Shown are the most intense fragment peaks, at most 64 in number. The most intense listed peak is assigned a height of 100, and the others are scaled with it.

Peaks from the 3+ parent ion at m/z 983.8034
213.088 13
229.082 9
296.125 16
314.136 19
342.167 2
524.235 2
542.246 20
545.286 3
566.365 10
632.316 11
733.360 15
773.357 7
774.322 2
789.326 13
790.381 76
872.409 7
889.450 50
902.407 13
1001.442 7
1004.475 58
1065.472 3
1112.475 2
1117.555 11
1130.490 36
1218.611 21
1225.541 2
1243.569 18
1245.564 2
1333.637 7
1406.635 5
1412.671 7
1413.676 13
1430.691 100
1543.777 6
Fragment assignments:
1430.691,y13+
790.381,y7+
1004.475,y9+
889.450,y8+
1130.490,b10+
1218.611,y11+
542.246,internal-PDTID
314.136,internal-PDT
1243.569,b11+
296.125,internal-PDT-H2O
733.360,y6+
213.088,internal-PD
1413.676,y13-NH3+
1117.555,y10+
632.316,y5+
229.082,b2+
1333.637,y12+
1412.671,y13-H2O+
872.409,b8+
1001.442,b9+
773.357,y7-NH3+
1543.777,y14+
1406.635,b12+
545.286,y4+
342.167,b3+
1112.475,b10-H2O+
ID: [Acetyl]-DALKSGEEEELYLPDTIDVGTSNQQR
Match probability: 85%
PTMs: acetylation on the N-terminus
Formula: C124H197N33O50
Precursor error: -0.1 ppm
Bond coverage: 17 of 25
Organism: Arabidopsis thaliana

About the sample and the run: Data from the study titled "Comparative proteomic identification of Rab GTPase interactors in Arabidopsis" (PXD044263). Derived from Arabidopsis thaliana. Sample details: strain: Col-0; material: roots; treatment: naphthyl acetic acid; dose: 5 µM; time: 3 days after treatment (17 days growth); medium: 0.3x Murashige and Skoog, 1% sucrose, liquid; extract: anti-GFP co-immunoprecipitation of crosslinked microsomes. Protease: trypsin. Instrument = Q Exactive.